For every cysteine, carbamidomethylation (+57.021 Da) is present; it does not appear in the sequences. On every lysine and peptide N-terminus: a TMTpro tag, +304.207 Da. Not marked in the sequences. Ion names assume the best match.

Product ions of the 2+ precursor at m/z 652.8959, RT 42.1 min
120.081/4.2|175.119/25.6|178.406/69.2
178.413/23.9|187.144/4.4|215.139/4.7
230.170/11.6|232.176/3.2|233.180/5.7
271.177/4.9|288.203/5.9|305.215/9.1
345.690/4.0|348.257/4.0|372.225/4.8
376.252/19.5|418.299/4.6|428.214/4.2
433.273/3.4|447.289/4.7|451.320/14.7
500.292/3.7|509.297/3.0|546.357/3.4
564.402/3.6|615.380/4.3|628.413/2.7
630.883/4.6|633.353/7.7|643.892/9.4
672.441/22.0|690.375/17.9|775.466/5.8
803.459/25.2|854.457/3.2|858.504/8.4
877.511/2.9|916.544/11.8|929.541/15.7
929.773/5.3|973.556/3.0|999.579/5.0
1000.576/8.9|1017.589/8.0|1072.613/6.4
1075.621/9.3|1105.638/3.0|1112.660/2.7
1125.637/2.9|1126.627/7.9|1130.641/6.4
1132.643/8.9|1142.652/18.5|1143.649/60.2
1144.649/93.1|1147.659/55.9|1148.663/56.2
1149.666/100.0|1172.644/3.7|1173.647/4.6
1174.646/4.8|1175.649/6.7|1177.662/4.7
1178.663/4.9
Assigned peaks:
| m/z | ion |
|---|---|
| 175.119 | y1 |
| 803.459 | b6 |
| 672.441 | y6 |
| 376.252 | b1 |
| 690.375 | b5 |
| 929.541 | y9 |
| 916.544 | b7 |
| 643.892 | precursor-H2O++ |
| 305.215 | tag ion |
| 858.504 | y8 |
| 1017.589 | b8 |
| 633.353 | b4 |
| 288.203 | y2 |
| 775.466 | a6 |
| 999.579 | b8-H2O |
| 271.177 | y2-NH3 |
| 372.225 | y3-NH3 |
| 447.289 | b2 |
| 348.257 | a1 |
| 1112.660 | b9-H2O |
Peptide call: AAGEGLLTLR [0.99]
PTMs: only the fixed ones | Chemical formula: C51[13C]7H102N14[15N]2O17 | Calculated monoisotopic mass: 1303.7784 Da | Precursor mass error: -0.9 ppm | Bond coverage: 8 of 9 | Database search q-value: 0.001 | Protein match: Epidermal growth factor receptor kinase substrate 8-like protein 1 (EPS8L1, Q8TE68) | Residues: 298-307 | Taxon: Homo sapiens | Measured neutral mass: 1303.777 Da | Residues the ladder does not order: G3-E4

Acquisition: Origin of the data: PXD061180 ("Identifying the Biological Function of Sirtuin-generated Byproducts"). Source species: Homo sapiens. Recorded for this sample: strain: HCT116; material: cell lysate; extract: soluble fraction after 48-58 °C heat gradient; multiplexed treatments: water control, O-acetyl-ADP-ribose, ADP-ribose, nicotinamide, NAD, AMP (1 mM each). The protease used was trypsin. Run on Orbitrap Fusion Lumos, fragmented with HCD.